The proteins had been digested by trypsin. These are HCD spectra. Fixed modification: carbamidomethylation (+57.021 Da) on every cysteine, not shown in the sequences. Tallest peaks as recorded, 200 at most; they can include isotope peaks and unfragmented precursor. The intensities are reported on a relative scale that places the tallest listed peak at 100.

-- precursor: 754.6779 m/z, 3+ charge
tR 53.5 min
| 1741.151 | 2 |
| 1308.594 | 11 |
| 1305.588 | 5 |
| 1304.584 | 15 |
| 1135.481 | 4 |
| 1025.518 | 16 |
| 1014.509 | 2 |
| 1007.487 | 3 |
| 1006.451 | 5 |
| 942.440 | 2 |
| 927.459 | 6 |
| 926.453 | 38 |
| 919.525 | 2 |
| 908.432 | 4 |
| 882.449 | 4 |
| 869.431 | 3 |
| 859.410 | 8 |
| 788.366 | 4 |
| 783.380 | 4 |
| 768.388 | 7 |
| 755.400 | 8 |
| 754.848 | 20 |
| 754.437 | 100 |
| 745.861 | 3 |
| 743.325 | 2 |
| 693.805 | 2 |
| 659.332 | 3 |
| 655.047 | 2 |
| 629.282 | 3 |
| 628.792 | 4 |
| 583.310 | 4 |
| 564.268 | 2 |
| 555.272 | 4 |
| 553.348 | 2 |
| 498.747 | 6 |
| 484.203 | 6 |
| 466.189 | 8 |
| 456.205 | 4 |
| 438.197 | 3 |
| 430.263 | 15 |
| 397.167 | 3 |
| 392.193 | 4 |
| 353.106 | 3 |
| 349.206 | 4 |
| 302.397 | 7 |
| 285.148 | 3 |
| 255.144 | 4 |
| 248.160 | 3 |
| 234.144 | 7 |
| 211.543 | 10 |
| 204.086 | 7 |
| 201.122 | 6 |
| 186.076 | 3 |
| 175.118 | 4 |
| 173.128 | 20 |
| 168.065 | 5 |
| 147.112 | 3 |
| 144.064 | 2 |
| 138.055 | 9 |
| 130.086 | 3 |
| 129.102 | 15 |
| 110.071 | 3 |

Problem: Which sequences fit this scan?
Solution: KAVSMHEVNMEM(ox)AENDPVSK (0.99)

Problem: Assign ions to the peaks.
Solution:
| m/z | ion |
|---|---|
| 110.071 | imm(H) |
| 129.102 | y1-H2O |
| 130.086 | y1-NH3 |
| 147.112 | y1 |
| 234.144 | y2 |
| 392.193 | b7^2 |
| 430.263 | y4 |
| 498.747 | b9^2 |
| 555.272 | b10-H2O^2 |
| 564.268 | b10^2 |
| 628.792 | b11^2 |
| 659.332 | y6 |
| 783.380 | b7 |
| 788.366 | y7 |
| 859.410 | y8 |
| 882.449 | b8 |
| 942.440 | y9-CH4SO |
| 1006.451 | y9 |
| 1135.481 | y10 |

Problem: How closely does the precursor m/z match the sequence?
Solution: Taking 754.6782 as the calculated m/z, the error equals -0.3 ppm.

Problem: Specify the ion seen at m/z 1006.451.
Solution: m/z 1006.451 corresponds to y9, i.e. the last 9 residues (MAENDPVSK), charge 1+.

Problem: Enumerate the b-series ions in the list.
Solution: b7, b8, b9, b10 and b11.